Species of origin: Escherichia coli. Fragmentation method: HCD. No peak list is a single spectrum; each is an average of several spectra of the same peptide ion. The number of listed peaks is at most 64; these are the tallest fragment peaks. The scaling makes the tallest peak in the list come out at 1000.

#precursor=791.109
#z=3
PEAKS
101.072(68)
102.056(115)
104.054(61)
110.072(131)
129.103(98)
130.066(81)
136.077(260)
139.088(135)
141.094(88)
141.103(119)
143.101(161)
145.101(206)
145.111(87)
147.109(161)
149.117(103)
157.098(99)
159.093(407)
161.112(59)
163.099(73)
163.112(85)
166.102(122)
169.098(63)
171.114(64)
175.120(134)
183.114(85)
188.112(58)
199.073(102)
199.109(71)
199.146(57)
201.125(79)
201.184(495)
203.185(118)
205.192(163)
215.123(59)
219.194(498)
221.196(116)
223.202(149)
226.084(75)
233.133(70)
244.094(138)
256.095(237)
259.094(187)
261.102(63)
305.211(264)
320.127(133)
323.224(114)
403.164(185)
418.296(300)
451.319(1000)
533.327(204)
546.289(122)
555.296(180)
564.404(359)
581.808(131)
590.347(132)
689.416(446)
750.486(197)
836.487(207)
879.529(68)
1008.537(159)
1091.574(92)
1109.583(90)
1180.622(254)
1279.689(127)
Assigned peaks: 451.319 = y1 +K(+304.21); 564.404 = y2 +L; 750.486 = y3 +W; 879.529 = y4 +E; 418.296 = b1 +(+304.21)-I; 533.327 = b2 +D; 590.347 = b3 +G; 689.416 = b4 +V; 836.487 = b5 +F; 1008.537 = b7 +GD; 1109.583 = b8 +T; 1180.622 = b9 +A; 1279.689 = b10 +V; 1091.574 = b8-H2O; 320.127 = internal FGD; 102.056 = imm E; 159.093 = imm W; 305.211 = whole tag
Rank 1: (+304.21)-IDGVFGDTAVVNEWLK(+304.21) (0.99)
Modifications: an iTRAQ 8-plex tag on the N-terminus and an iTRAQ 8-plex tag on K16 | Elemental formula: C95[13C]14H171N25[15N]2O31 | Protein match: ABC transporter arginine-binding protein 1 (artJ, P30860) | Residues whose order the peaks leave open: G6-D7, V11-N12